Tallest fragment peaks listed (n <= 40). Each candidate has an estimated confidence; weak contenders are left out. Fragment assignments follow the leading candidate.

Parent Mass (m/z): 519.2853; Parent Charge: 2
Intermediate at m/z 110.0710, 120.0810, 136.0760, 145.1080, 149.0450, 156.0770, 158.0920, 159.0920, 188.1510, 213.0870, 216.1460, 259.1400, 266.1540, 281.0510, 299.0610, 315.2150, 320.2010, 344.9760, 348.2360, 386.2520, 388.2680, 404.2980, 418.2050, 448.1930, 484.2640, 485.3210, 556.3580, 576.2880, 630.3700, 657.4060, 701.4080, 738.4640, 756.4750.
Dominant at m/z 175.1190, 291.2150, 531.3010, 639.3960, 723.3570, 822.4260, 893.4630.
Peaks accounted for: 175.1190 (y1 +R) | 576.2880 (y5) | 723.3570 (y6 +F) | 822.4260 (y7 +V) | 216.1460 (b1 +[iTRAQ4plex]-A) | 315.2150 (b2 +V) | 158.0920 (y1-NH3) | 259.1400 (y2-NH3) | 188.1510 (a1) | 120.0810 (F immonium) | 159.0920 (W immonium) | 145.1080 (tag ion)
Best hit: [iTRAQ4plex]-AVFGGWTR
Certainty: 98%
Mods: an iTRAQ 4-plex tag on the N-terminus
Calculated mass: 1036.5576 Da
Precursor error: -1.5 ppm
Share of listed intensity explained: 31%
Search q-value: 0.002
Order not fixed by the main ion series: G4-T7

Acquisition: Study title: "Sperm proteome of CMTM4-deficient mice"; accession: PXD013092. Source species: Mus musculus. The sample: material: sperm; itraq mix: Cmtm4 knockout and wild type. Protease for the digest: trypsin. Acquisition instrument: Q Exactive.